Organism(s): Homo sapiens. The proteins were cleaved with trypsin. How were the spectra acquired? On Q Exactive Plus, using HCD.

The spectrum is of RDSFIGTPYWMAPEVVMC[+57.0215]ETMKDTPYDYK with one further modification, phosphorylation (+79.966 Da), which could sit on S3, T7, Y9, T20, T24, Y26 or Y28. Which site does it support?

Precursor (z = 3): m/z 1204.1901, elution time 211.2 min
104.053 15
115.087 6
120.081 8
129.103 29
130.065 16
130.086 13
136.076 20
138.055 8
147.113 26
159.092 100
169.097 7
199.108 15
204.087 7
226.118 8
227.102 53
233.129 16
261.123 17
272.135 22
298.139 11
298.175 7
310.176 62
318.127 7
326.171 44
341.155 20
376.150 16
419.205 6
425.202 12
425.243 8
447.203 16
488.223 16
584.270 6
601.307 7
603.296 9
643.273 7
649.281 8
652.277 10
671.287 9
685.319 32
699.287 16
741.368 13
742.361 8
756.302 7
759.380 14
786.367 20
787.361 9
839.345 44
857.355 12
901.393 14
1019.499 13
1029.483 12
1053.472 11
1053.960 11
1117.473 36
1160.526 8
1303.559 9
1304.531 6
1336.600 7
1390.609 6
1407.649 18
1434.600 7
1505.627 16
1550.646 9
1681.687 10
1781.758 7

Modification at S3 explains b5 at 699.287 and b6 at 756.302; modification at T7 does not. Ion(s) b5 at 699.287 and b6 at 756.302: match for S3, no match for Y9. It is S3, and not T20, that fits b5 at 699.287, b9 at 1117.473 and b12 at 1505.627. It is on S3, making the peptide RDS[+79.9663]FIGTPYWMAPEVVMC[+57.0215]ETMKDTPYDYK.

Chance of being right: 0.99
Explained peaks:
104.053,Imm-M
120.081,Imm-F
129.103,y1-H2O
130.086,y1-NH3
136.076,Imm-Y
147.113,y1
159.092,Imm-W
169.097,internal-AP
199.108,internal-TP
227.102,internal-PE
233.129,internal-PY-CO
261.123,internal-PY
272.135,b2
298.139,internal-APE
310.176,y2
318.127,internal-WM
326.171,internal-PEV
341.155,b3-H3PO4
376.150,internal-PYD
425.202,y3
447.203,internal-PYW
488.223,b4-H3PO4
601.307,b5-H3PO4
603.296,b10-H3PO4^2+
643.273,b10-H2O^2+
649.281,internal-PYWMA
652.277,b10^2+
671.287,a5
685.319,y5
699.287,b5
756.302,b6
759.380,b7-H3PO4
786.367,y6
839.345,b7-H2O
857.355,b7
901.393,y7
1019.499,b9-H3PO4
1029.483,y8
1053.472,y17^2+
1117.473,b9
1160.526,y9
1303.559,b10
1336.600,b11-H3PO4
1390.609,y11
1407.649,b12-H3PO4
1434.600,b11
1505.627,b12
1550.646,y12
1681.687,y13